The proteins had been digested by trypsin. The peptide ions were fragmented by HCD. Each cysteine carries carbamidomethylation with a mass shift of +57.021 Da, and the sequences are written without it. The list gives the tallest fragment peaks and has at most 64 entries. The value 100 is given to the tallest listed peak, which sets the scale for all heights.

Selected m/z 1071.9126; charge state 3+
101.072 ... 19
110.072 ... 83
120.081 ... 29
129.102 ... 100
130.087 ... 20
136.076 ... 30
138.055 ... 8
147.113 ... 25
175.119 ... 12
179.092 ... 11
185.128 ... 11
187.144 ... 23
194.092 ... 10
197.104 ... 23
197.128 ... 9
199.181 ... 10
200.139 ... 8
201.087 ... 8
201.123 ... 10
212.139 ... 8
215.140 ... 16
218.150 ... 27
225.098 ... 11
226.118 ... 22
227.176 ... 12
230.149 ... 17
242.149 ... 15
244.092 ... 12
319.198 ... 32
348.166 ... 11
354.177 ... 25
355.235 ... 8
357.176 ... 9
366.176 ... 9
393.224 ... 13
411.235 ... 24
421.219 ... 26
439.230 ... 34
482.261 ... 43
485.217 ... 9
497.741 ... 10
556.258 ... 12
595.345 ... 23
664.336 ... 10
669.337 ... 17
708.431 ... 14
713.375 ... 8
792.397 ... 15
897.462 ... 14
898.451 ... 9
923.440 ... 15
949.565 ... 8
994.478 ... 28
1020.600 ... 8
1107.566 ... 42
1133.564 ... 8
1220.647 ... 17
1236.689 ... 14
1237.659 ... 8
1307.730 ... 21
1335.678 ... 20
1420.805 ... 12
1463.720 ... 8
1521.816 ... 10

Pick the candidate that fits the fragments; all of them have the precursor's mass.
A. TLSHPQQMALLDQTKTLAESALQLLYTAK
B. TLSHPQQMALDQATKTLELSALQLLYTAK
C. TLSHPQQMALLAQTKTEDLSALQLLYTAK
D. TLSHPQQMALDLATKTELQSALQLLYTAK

Answer: A
Count the b and y ions that match: 23 for A, 16 for B, 17 for C and 17 for D.

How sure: 99%
Fragment ions: imm Q (101.072) | imm H (110.072) | y1-H2O (129.102) | y1-NH3 (130.087) | imm Y (136.076) | y1 (147.113) | internal AL (185.128) | a2 (187.144) | internal SH-CO (197.104) | b2-H2O (197.128) | internal LL-CO (199.181) | y2-H2O (200.139) | internal AE (201.087) | y2-NH3 (201.123) | internal TK-H2O (212.139) | b2 (215.140) | y2 (218.150) | internal SH (225.098) | internal PQ (226.118) | internal LL (227.176) | internal TK (230.149) | internal LQ (242.149) | internal DQ (244.092) | y3 (319.198) | internal PQQ (354.177) | internal LQL (355.235) | internal LDQ (357.176) | a4 (411.235) | b4-H2O (421.219) | b4 (439.230) | y4 (482.261) | internal PQQM (485.217) | b9++ (497.741) | internal PQQMA (556.258) | y5 (595.345) | b6 (664.336) | internal PQQMAL (669.337) | y6 (708.431) | b7 (792.397) | b16++ (897.462) | b8 (923.440) | y8 (949.565) | b9 (994.478) | y9 (1020.600) | b10 (1107.566) | b11 (1220.647) | y11 (1236.689) | y12 (1307.730) | b12 (1335.678) | y13 (1420.805) | b13 (1463.720)